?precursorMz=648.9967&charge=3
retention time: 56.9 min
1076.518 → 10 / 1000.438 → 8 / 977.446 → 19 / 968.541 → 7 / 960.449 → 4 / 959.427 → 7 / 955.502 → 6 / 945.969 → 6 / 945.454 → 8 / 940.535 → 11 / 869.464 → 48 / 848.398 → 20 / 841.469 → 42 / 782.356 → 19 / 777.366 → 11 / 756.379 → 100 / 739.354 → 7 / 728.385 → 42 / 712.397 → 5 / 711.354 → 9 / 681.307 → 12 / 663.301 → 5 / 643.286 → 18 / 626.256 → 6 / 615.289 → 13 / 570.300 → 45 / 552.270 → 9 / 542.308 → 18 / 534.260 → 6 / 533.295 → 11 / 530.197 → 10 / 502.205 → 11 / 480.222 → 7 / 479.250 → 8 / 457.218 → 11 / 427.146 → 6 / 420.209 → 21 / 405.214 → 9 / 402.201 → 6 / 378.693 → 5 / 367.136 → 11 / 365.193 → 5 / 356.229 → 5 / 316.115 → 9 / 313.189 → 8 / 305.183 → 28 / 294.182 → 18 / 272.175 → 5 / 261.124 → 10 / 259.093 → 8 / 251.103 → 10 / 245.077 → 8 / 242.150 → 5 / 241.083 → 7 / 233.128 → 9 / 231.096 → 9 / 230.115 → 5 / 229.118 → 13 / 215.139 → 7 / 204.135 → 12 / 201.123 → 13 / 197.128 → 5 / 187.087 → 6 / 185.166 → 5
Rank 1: RENGLWIVEAEDIDTGK
Confidence: 99%
Modified residues: none | Chemical formula: C84H133N23O30 | Mass error: +4.8 ppm | Intensity explained: 63% | Cleavages seen: 11 of 16 | Measured neutral mass: 1943.968 Da | Stretches of unproven order: R1-G4, E11-D12, G16-K17
Labelled peaks: VE-CO internal (201.123) | y2 (204.135) | VE internal (229.118) | ED internal (245.077) | y3 (305.183) | AED internal (316.115) | b6++ (378.693) | y4-H2O (402.201) | y4 (420.209) | b4 (457.218) | y9-H2O++ (480.222) | y5 (533.295) | a5 (542.308) | b5 (570.300) | a6 (728.385) | b6-NH3 (739.354) | b6 (756.379) | y7 (777.366) | a7 (841.469) | y8 (848.398) | b7 (869.464) | a8 (940.535) | y9-H2O (959.427) | b8 (968.541) | y9 (977.446) | y10 (1076.518)
Likely interfering peptide: YDNHLLEDYTEEEFK (3+), giving y2 (294.182) | b4 (530.197) | y4 (552.270) | b5 (643.286) | y5 (681.307) | y6 (782.356) | b8 (1000.438)

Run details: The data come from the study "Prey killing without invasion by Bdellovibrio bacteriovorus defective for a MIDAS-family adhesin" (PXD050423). Experimental condition: organism: Escherichia coli prey with Bdellovibrio bacteriovorus predator; strain: B. bacteriovorus HD100 Δbd0875 on E. coli S17-1; material: empty bdelloplasts enriched by Percoll gradient; genotype: predator deletion of bd0875 (MIDAS adhesin). Protease for the digest: trypsin. Spectra from Q Exactive, fragmentation method HCD.